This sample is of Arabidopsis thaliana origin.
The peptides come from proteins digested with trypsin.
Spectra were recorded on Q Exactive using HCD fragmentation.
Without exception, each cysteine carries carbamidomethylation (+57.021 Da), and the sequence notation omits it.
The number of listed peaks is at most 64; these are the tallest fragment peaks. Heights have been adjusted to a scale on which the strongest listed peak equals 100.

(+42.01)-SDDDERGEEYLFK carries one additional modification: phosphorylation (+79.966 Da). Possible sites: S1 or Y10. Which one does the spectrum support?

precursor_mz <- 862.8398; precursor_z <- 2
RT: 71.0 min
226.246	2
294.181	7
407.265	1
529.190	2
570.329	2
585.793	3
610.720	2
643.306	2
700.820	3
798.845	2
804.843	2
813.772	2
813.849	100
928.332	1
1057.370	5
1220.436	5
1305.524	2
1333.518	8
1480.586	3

S1 bears the modification, and the peptide is (+42.01)-S(+79.97)DDDERGEEYLFK. Take y9++ at 585.793, y10++ at 643.306 and y11++ at 700.820: this evidence fits S1 and not Y10.

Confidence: very strong, 99%
Annotated peaks:
294.181 → y2+
407.265 → y3+
529.190 → b9-H3PO4++
570.329 → y4+
585.793 → y9++
610.720 → b10-H3PO4++
643.306 → y10++
700.820 → y11++
813.849 → precursor-H3PO4++
928.332 → b8-H3PO4+
1057.370 → b9-H3PO4+
1220.436 → b10-H3PO4+
1333.518 → b11-H3PO4+
1480.586 → b12-H3PO4+